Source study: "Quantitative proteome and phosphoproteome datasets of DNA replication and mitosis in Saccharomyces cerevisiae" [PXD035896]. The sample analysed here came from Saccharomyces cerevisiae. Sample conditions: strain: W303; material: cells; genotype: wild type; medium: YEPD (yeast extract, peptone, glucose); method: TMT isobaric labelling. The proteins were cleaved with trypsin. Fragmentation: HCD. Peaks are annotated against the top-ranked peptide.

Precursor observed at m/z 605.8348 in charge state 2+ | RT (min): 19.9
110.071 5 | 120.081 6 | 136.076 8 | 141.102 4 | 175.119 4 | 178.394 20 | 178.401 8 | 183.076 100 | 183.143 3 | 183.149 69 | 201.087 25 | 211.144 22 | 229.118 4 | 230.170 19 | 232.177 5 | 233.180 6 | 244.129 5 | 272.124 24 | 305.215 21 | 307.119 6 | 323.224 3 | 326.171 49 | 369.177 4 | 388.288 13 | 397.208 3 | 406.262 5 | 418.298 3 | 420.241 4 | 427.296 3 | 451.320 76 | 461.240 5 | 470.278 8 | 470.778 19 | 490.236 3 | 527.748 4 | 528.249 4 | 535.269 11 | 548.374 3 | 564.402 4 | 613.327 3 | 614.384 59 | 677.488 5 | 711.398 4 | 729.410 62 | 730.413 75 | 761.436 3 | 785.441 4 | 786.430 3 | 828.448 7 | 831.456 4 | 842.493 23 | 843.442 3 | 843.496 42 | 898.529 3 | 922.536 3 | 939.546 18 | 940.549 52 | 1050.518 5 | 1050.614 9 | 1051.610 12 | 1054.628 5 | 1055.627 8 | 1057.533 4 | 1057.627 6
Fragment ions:
183.076 b2-H2O
451.320 y1
183.149 internal-PL-CO
729.410 y3
614.384 y2
326.171 internal-PLD
201.087 b2
272.124 b3
842.493 y4
211.144 internal-PL
305.215 cleaved tag
939.546 y5
136.076 imm(Y)
470.278 y5(2+)
244.129 a3
369.177 b4
229.118 internal-LD
711.398 y3-H2O
397.208 internal-APLD
Best candidate: [Acetyl]-SAAPLDYK[TMTpro] (0.99)
Monoisotopic mass: 1209.6566 Da
Error: -1.3 ppm
Share of listed intensity explained: 58%
Bond coverage: 6 of 7
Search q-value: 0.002
Measured neutral mass: 1209.655 Da
Order not fixed by the main ion series: S1-A2